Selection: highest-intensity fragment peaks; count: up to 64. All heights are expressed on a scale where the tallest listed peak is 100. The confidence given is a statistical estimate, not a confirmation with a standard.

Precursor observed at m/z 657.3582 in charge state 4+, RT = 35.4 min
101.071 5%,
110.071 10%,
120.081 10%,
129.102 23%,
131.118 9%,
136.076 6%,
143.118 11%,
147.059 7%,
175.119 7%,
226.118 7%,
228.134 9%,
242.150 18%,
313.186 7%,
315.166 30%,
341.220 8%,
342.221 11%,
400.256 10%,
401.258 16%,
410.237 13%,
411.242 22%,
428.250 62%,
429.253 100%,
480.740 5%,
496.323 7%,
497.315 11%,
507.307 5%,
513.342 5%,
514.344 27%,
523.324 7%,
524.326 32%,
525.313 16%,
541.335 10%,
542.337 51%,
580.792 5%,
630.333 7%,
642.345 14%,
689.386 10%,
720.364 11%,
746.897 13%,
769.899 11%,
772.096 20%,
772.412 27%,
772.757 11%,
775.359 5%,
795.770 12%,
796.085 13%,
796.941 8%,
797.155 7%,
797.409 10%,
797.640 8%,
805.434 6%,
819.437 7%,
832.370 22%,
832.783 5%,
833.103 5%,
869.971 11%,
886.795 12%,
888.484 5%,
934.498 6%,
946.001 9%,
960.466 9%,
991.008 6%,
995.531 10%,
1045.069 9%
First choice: IQAPQVVDGKSFVALLKGGSMNPNR
Chance of being right: 0.90
Calculated mass: 2625.4061 Da; Bond coverage: 11 of 24; Protein: Sulfatase (Amuc_1755, B2UML7); Residues: 428-452; Observed mass: 2625.404 Da
Ion assignments:
101.071 5% <imm Q>,
110.071 10% <unassigned>,
120.081 10% <imm F>,
129.102 23% <unassigned>,
131.118 9% <unassigned>,
136.076 6% <unassigned>,
143.118 11% <unassigned>,
147.059 7% <unassigned>,
175.119 7% <y1>,
226.118 7% <unassigned>,
228.134 9% <unassigned>,
242.150 18% <b2>,
313.186 7% <b3>,
315.166 30% <unassigned>,
341.220 8% <unassigned>,
342.221 11% <unassigned>,
400.256 10% <unassigned>,
401.258 16% <unassigned>,
410.237 13% <b4>,
411.242 22% <unassigned>,
428.250 62% <unassigned>,
429.253 100% <unassigned>,
480.740 5% <y9^2>,
496.323 7% <unassigned>,
497.315 11% <unassigned>,
507.307 5% <unassigned>,
513.342 5% <unassigned>,
514.344 27% <unassigned>,
523.324 7% <unassigned>,
524.326 32% <unassigned>,
525.313 16% <unassigned>,
541.335 10% <unassigned>,
542.337 51% <unassigned>,
580.792 5% <unassigned>,
630.333 7% <unassigned>,
642.345 14% <unassigned>,
689.386 10% <unassigned>,
720.364 11% <unassigned>,
746.897 13% <unassigned>,
769.899 11% <unassigned>,
772.096 20% <y22^3>,
772.412 27% <unassigned>,
772.757 11% <unassigned>,
775.359 5% <y7>,
795.770 12% <y23^3>,
796.085 13% <unassigned>,
796.941 8% <unassigned>,
797.155 7% <unassigned>,
797.409 10% <unassigned>,
797.640 8% <unassigned>,
805.434 6% <unassigned>,
819.437 7% <unassigned>,
832.370 22% <y8>,
832.783 5% <unassigned>,
833.103 5% <unassigned>,
869.971 11% <unassigned>,
886.795 12% <unassigned>,
888.484 5% <y17^2>,
934.498 6% <unassigned>,
946.001 9% <y18^2>,
960.466 9% <y9>,
991.008 6% <unassigned>,
995.531 10% <y19^2>,
1045.069 9% <y20^2>

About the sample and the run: Origin (species): Akkermansia muciniphila ATCC BAA-835. Conditions of this sample: strain: MucT (ATCC BAA-835); material: cells; medium: basal medium; treatment: vehicle control; time: 21 h. Enzyme used for proteolysis: trypsin. Acquisition: HCD on Orbitrap Exploris 480.